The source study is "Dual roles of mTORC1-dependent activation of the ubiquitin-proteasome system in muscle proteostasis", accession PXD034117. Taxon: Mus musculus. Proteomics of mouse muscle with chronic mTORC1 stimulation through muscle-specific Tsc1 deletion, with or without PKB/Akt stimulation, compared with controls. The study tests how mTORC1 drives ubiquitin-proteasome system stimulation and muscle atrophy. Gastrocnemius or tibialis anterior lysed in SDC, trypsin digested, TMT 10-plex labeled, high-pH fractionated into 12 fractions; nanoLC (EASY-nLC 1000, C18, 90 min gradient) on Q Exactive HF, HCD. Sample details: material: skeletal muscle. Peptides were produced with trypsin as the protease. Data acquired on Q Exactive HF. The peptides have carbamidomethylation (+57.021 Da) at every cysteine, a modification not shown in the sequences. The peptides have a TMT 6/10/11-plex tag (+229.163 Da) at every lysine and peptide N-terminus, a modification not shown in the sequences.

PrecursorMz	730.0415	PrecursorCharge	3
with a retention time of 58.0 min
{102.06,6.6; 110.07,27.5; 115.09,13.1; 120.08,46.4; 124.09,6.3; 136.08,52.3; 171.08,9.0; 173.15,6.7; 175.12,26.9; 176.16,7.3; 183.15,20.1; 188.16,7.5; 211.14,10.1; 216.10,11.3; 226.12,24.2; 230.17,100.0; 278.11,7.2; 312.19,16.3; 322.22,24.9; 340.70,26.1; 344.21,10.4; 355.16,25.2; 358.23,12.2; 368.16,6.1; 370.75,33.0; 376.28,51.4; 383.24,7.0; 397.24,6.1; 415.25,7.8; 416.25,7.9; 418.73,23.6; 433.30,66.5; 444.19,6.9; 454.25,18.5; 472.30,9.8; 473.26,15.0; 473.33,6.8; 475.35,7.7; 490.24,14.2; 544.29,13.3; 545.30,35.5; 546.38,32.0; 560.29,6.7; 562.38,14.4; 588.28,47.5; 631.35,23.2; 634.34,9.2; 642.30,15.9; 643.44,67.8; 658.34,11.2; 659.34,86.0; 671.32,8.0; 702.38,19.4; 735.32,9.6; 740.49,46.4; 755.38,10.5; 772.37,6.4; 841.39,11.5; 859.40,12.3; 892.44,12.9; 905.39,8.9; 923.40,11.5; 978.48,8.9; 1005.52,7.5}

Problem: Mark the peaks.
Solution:
376.28 → y1
433.30 → y2
546.38 → y3
643.44 → y4
322.22 → y4²⁺
740.49 → y5
370.75 → y5²⁺
358.23 → b1
473.26 → b2
588.28 → b3
735.32 → b4
923.40 → b6
671.32 → b4-CH4SO
772.37 → b5-CH4SO
859.40 → b6-CH4SO
905.39 → b6-H2O
560.29 → a3
183.15 → internal PL-CO
211.14 → internal PL
216.10 → internal NT
278.11 → internal YN
120.08 → immonium F
136.08 → immonium Y
230.17 → intact tag

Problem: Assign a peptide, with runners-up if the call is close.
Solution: QDDM[+15.9949]TSFYNTPPLGK (confidence 0.99)

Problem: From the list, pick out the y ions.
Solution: y1, y2, y3, y4 and y5.

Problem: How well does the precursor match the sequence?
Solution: The mass error is +4.7 ppm, as the calculated m/z is 730.0381.

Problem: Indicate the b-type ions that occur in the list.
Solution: b1, b2, b3, b4 and b6.

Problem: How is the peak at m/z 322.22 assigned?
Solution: The m/z 322.22 peak is y4²⁺, meaning the last 4 residues (PLGK), charge 2+.